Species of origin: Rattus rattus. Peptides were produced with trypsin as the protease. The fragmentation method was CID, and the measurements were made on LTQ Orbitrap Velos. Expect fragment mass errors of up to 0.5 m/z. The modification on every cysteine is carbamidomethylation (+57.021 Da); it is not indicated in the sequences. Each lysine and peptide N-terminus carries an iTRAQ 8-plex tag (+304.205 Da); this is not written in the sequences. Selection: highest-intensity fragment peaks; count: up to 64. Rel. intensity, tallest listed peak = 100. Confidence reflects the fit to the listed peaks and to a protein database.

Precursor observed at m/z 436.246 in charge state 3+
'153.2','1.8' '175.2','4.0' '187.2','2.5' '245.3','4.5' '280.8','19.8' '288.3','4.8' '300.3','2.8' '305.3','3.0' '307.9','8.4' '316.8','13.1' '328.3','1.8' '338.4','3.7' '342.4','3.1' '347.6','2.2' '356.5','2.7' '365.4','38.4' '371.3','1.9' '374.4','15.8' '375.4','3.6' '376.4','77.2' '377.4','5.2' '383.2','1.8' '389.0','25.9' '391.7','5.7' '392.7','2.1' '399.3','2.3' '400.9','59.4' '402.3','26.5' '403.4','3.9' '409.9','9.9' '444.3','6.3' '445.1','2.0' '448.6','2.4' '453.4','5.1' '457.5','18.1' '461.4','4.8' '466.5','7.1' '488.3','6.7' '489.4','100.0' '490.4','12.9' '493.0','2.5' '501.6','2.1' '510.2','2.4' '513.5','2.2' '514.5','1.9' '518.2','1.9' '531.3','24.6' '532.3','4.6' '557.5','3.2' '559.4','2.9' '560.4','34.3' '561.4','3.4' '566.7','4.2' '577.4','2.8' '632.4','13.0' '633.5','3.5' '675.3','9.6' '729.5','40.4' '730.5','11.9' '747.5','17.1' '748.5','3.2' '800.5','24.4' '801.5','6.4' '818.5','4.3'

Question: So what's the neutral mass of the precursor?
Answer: Take the m/z, subtract 1.00728, multiply what remains by 3, and you get 1305.716 Da.

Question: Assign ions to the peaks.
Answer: b2 489.4, b1 376.4, y7-H2O++ 400.9, y6-H2O++ 365.4, b3 560.4, y3 402.3, b5++ 389.0, y4 531.3, y7-H2O 800.5, b3++ 280.8, y8-H2O++ 457.5, y6 747.5, y6++ 374.4, y5++ 316.8, y5 632.4, b2 isotope 490.4, y7++ 409.9, b4 675.3, y5-H2O++ 307.9, y8++ 466.5, b1 isotope 377.4, b6++ 453.4, a2 461.4, y2 288.3, y4 isotope 532.3, y7 818.5, y1 175.2, y3 isotope 403.4, b4++ 338.4, y5 isotope 633.5, b3 isotope 561.4, y6 isotope 748.5

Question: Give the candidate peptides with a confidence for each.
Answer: ALADTENLR, probability 99%